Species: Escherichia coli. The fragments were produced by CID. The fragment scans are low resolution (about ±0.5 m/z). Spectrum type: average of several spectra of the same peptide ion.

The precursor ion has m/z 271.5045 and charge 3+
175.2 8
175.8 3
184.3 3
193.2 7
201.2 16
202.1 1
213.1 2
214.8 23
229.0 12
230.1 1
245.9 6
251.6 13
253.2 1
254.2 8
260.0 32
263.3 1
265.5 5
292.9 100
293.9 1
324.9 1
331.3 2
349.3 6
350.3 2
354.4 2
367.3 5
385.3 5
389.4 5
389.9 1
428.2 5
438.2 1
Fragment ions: y2 260.0; y3 331.3; y4 428.2; y4(2+) 214.8; y5(2+) 292.9; y6(2+) 349.3; b2 229.0; b3 385.3; a2 201.2
Best match: DLRPALK (prob. 99%)
Mods: none | Molecular formula: C36H65N11O10 | Theoretical neutral mass: 811.4916 Da | Intensity explained: 72% | Source protein: DNA-directed RNA polymerase subunit beta' (rpoC, P0A8T7) | Position in protein: 1073-1079